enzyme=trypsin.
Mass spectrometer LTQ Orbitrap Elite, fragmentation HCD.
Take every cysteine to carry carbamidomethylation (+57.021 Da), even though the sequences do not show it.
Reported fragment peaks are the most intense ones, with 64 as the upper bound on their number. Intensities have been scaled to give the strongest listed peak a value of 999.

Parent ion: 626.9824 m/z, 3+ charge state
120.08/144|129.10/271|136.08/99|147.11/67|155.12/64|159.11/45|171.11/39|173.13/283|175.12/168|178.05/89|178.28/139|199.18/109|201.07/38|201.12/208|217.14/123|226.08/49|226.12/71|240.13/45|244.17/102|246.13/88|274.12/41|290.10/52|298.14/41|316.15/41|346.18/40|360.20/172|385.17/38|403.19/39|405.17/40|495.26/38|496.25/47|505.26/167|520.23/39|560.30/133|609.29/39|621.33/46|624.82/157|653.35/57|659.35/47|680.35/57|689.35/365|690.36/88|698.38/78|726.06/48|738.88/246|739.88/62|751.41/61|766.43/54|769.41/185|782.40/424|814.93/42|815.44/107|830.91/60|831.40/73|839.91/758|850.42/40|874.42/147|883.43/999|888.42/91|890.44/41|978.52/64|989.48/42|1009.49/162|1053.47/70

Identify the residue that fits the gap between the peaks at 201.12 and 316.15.
The gap comes to 115.03. The residue that fits is aspartate (D), residue mass 115.03.

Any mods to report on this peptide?
No, there is none to report.

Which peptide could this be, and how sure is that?
LSDSVEELRAAGNQSFR
ID confidence: 0.99
Also possible: none close

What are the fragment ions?
120.08 imm(F), 173.13 a(2), 175.12 y(1), 201.12 b(2), 290.10 int(SDS), 298.14 b(3)-H2O, 316.15 b(3), 385.17 b(4)-H2O, 403.19 b(4), 560.30 y(10)++, 624.82 y(11)++, 680.35 y(12)-H2O++, 689.35 y(12)++, 738.88 y(13)++, 782.40 y(14)++, 830.91 y(15)-H2O++, 831.40 y(15)-NH3++, 839.91 y(15)++, 850.42 y(8), 874.42 y(16)-H2O++, 883.43 y(16)++, 989.48 y(9)-NH3

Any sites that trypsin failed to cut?
missed=1; after R9.